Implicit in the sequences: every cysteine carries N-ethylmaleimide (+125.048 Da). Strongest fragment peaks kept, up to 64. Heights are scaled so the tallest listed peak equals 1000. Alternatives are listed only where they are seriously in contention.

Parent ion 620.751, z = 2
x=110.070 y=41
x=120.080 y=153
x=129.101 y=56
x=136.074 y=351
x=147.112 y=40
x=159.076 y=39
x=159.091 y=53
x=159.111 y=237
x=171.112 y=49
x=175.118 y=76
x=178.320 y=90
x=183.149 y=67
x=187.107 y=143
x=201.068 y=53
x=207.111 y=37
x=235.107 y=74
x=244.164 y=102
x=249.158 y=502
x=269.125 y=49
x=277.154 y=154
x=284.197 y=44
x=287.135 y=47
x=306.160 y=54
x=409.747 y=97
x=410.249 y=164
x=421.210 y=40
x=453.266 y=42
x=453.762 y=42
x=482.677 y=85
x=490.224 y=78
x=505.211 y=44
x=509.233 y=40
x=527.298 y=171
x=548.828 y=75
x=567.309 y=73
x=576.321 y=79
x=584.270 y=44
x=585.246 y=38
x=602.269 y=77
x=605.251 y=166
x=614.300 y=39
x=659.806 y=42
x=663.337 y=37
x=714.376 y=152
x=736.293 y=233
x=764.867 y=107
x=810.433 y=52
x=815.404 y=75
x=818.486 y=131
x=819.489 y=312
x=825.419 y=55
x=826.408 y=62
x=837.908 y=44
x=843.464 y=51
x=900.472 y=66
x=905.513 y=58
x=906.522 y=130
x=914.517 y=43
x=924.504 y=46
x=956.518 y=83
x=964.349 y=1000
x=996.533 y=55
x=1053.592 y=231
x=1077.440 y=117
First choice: YLCMDEADR
ID confidence: high
Modifications: only the fixed ones
Monoisotopic mass: 1239.4900 Da
Matched intensity: 40%
Bonds covered: 6 of 8
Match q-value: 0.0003
Neutral mass: 1239.487 Da
Residues whose order the peaks leave open: E6-D8
Fragment matches:
964.349: y7
249.158: a2
136.074: immonium Y
736.293: y6
605.251: y5
277.154: b2
1077.440: y8
482.677: y7^2
490.224: y4
175.118: y1
505.211: b3

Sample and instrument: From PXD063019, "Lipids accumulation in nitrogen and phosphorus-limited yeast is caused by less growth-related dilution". Species in the dataset: Yarrowia lipolytica and Rhodotorula toruloides. Cryomilled cells lysed in SDS, reduced, NEM-alkylated, methanol-chloroform precipitated, UPS2 spiked, LysC/trypsin digested, medium-pH reverse-phase fractionated into 24 fractions; label-free DDA on nLC-1200 with Orbitrap Fusion Lumos, 90-min gradient. Experimental condition: strain: IFO0880; material: cells; method: label-free data-dependent acquisition, Orbitrap Fusion Lumos. Enzyme: trypsin. Acquired with HCD fragmentation.